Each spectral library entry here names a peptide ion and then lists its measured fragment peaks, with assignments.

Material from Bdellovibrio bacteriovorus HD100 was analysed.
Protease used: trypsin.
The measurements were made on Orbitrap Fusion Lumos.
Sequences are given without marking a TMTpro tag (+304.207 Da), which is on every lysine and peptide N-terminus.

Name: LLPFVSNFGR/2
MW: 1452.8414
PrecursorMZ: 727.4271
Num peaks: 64
217.133 4
226.821 14
230.169 13
232.176 3
245.128 7
305.213 18 whole tag
314.720 3
344.195 4 internal PFV
358.212 3 internal LPF
362.181 4 y3-17
379.208 4 y3
388.286 7
390.303 13 a1
418.297 45 b1
437.788 2
451.319 8
471.301 4
476.223 5 y4-17
493.251 2 y4
503.387 3 a2
508.340 9
531.381 37 b2
565.335 3
580.281 5 y5
591.366 3
591.865 5
592.363 7
626.397 3
648.409 2
648.907 4
671.403 10
679.350 3 y6
692.339 3 internal PFVSNF
718.422 4 precursor-18^2
747.507 3 a4
775.502 13 b4
784.486 3
826.419 3 y7
860.528 3
863.438 2
867.456 3
874.580 5
905.466 3 y8-18
906.446 7 y8-17
917.557 4
923.470 50 y8
961.599 2 b6
1026.594 2
1028.607 7
1029.611 11
1036.554 24 y9
1075.642 3 b7
1149.638 5
1182.724 2
1183.723 2
1224.684 7
1275.689 10
1292.708 55
1293.709 100
1296.719 65
1298.727 57
1322.711 7
1324.715 5
1326.716 3
Probability: 99%

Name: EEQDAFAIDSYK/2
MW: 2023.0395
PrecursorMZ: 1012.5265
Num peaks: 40
226.809 7
226.824 100
230.169 12
233.179 7
305.212 16 whole tag
388.283 6
406.258 12 a1
434.257 28 b1
451.319 31 y1
563.296 18 b2
565.787 5
614.377 21 y2
691.351 13 b3
701.413 56 y3
745.502 9
806.384 70 b4
816.443 44 y4
877.418 30 b5
929.517 18 y5
979.623 6
996.492 10 a6
1000.551 20 y6
1003.510 13 precursor-18^2
1024.486 32 b6
1068.456 6
1095.528 36 b7
1147.618 19 y7
1156.008 6
1208.598 21 b8
1218.657 22 y8
1323.639 35 b9
1333.688 7 y9
1417.322 6
1483.477 6
1555.731 7 b11-18
1848.897 6
1862.875 21
1863.910 38
1866.908 41
1868.906 14
Probability: 99%

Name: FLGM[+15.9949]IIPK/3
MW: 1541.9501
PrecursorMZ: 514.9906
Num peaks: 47
205.064 1 internal GM[+15.9949]
226.811 2
226.826 8
230.170 3
232.176 1
267.108 2
274.690 18 y2^2
283.186 2
305.214 6 whole tag
311.697 6
385.215 6
388.287 5
395.760 7
415.755 5
418.298 2
424.287 3 a1
450.316 1
451.319 23 y1
452.283 14 b1
461.304 1
531.384 3
537.371 1 a2
547.370 4
548.372 100 y2
564.404 3
565.366 8 b2
590.360 2
621.386 3
622.387 66 b3
661.458 2 y3
677.430 8
678.446 2
693.447 3
704.422 1
705.425 19 b4-64
741.518 1
753.422 2
768.420 2
769.422 67 b4
790.513 3
818.508 6 b5-64
854.511 6 a5
867.580 2
869.577 3
871.589 2
873.595 6
882.506 17 b5
Probability: 99%

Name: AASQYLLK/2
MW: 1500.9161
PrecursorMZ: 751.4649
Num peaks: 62
226.817 58
226.833 16
230.170 19
232.177 10
243.405 4
255.536 3
262.150 5
305.214 28 whole tag
323.226 4
324.138 4
348.258 11 a1
376.251 53 b1
388.288 8
406.263 5
436.219 4
447.289 26 b2
451.319 69 y1
489.335 7
492.244 5 internal SQYL
519.349 5
534.322 23 b3
536.419 4
538.354 10
564.403 42 y2
576.368 13
623.389 5
634.386 8 a4
644.366 5 b4-18
647.444 4
662.379 48 b4
672.335 6
675.436 11
677.488 25 y3
742.954 7 precursor-17^2
745.450 5
789.409 6
797.450 16 a5
825.442 54 b5
838.957 5
840.550 23 y4
900.526 4
938.526 63 b6
952.572 4
968.609 10 y5
1046.572 5
1049.064 9
1051.609 35 b7
1055.646 18 y6
1069.617 6
1126.684 19 y7
1156.058 5
1197.717 11
1269.753 5
1272.760 7
1323.773 5
1324.766 8
1340.787 53
1341.787 100
1344.793 26
1346.803 52
1422.691 6
1423.699 8
Probability: 99%